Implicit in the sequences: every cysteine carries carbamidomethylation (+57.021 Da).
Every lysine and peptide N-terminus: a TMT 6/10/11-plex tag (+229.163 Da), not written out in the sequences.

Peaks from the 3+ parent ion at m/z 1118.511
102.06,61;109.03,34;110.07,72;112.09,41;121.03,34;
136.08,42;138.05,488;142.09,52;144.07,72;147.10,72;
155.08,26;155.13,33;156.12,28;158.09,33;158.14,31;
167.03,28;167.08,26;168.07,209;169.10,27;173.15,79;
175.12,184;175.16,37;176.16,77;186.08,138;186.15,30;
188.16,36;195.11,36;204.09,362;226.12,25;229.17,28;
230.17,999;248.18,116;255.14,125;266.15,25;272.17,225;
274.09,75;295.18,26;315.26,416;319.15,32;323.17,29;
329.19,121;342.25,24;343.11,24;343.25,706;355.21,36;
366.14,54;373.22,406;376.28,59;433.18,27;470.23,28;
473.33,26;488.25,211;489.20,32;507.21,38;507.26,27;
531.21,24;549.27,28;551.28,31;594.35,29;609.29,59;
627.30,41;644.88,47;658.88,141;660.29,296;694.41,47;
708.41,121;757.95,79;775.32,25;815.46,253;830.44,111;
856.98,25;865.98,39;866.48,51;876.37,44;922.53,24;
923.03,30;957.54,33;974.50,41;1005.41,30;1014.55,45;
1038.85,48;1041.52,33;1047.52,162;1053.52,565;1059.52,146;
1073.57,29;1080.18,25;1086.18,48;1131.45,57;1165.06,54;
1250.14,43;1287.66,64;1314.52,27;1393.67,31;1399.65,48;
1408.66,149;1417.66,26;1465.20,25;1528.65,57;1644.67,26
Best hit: LPSSTDKEVVDTLS[Phospho]NGS[Phospho]ETDGDDTPR - likely or LPSSTDKEVVDT[Phospho]LSNGS[Phospho]ETDGDDTPR - long shot
Species: Mus musculus | Observed mass: 3352.511 Da
Fragment matches under the best match: y1 (175.12) | y2 (272.17) | y3 (373.22) | y4 (488.25) | y6 (660.29) | y7 (775.32) | y8 (876.37) | y9 (1005.41) | b1 (343.25) | b6 (830.44) | b7++ (594.35) | b8++ (658.88) | b9++ (708.41) | b10++ (757.95) | b11++ (815.46) | b12++ (865.98) | b13++ (922.53) | y1-NH3 (158.09) | y2-NH3 (255.14) | y3-H2O (355.21) | y4-H2O (470.23) | y11-H3PO4 (1131.45) | b12-H2O++ (856.98) | a1 (315.26) | imm E (102.06) | imm R-NH3 (112.09) | intact tag (230.17) | b12++ 13C (866.48) | b13++ 13C (923.03)

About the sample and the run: The sample originates from Mus musculus. Proteins were digested with trypsin. MS/MS fragmentation: HCD.